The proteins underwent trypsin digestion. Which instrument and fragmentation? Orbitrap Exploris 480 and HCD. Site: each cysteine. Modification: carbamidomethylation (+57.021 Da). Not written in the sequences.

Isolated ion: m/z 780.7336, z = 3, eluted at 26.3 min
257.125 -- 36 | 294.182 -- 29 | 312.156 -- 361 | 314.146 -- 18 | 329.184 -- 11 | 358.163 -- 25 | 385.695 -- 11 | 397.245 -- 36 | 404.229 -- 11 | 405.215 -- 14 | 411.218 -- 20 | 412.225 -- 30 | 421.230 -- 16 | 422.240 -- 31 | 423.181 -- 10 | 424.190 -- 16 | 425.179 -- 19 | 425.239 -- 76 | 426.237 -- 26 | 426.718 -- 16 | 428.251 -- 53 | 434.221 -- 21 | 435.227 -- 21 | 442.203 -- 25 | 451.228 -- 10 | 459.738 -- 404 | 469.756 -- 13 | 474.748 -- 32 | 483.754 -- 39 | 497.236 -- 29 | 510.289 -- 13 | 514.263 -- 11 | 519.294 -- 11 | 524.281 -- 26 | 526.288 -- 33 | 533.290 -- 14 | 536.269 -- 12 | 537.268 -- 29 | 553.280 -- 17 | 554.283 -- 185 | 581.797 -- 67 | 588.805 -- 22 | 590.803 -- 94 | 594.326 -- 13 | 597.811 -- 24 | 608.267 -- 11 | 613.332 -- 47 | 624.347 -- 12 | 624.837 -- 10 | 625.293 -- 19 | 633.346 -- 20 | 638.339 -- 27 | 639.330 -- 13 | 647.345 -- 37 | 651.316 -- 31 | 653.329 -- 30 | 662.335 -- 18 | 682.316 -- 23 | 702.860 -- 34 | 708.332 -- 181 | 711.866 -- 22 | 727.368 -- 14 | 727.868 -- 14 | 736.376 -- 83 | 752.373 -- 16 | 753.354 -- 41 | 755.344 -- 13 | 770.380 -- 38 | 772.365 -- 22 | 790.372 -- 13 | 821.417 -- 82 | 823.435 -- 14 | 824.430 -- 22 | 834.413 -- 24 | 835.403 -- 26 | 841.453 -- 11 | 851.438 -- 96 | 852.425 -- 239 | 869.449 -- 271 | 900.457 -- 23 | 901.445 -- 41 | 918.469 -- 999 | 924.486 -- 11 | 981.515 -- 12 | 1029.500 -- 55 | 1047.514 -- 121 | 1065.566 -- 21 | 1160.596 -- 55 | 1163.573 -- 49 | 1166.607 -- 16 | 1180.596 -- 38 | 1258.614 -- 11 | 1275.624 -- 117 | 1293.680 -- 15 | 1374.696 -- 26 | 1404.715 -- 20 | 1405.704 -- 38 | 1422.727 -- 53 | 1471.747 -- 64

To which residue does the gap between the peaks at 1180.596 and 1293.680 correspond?
Gap 113.084: leucine or isoleucine (L/I), residue mass 113.084.

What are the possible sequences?
QQGQKEAVPVDLEPLGNDQFK
Est. probability: 0.99

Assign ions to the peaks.
ion	m/z
y(2)	294.182
y(3)	422.240
y(4)	537.268
y(5)	651.316
y(6)	708.332
y(7)	821.417
y(8)	918.469
y(8)++	459.738
y(9)	1047.514
y(10)	1160.596
y(11)	1275.624
y(12)	1374.696
y(13)	1471.747
y(13)++	736.376
b(2)	257.125
b(3)	314.146
b(4)	442.203
b(7)	770.380
b(7)++	385.695
b(8)	869.449
b(8)++	435.227
b(9)++	483.754
b(10)	1065.566
b(10)++	533.290
b(11)	1180.596
b(11)++	590.803
b(12)	1293.680
b(12)++	647.345
b(13)	1422.727
b(13)++	711.866
y(3)-H2O	404.229
y(3)-NH3	405.215
y(8)-H2O	900.457
y(8)-NH3	901.445
y(8)-NH3++	451.228
y(9)-H2O	1029.500
y(13)-H2O++	727.368
y(13)-NH3++	727.868
b(4)-H2O	424.190
b(4)-NH3	425.179
b(5)-NH3	553.280
b(6)-NH3	682.316
b(7)-H2O	752.373
b(7)-NH3	753.354
b(8)-H2O	851.438
b(8)-NH3	852.425
b(8)-NH3++	426.718
b(9)-H2O++	474.748
b(10)-H2O++	524.281
b(11)-NH3	1163.573
b(11)-H2O++	581.797
b(12)-H2O++	638.339
b(13)-H2O	1404.715
b(13)-NH3	1405.704
b(13)-H2O++	702.860
a(8)	841.453
internal PVD	312.156
internal KEA	329.184
internal DLE	358.163
internal PVDL	425.239
internal KEAV	428.251
internal PLGND	497.236
internal PVDLE	554.283
internal PLGNDQ	625.293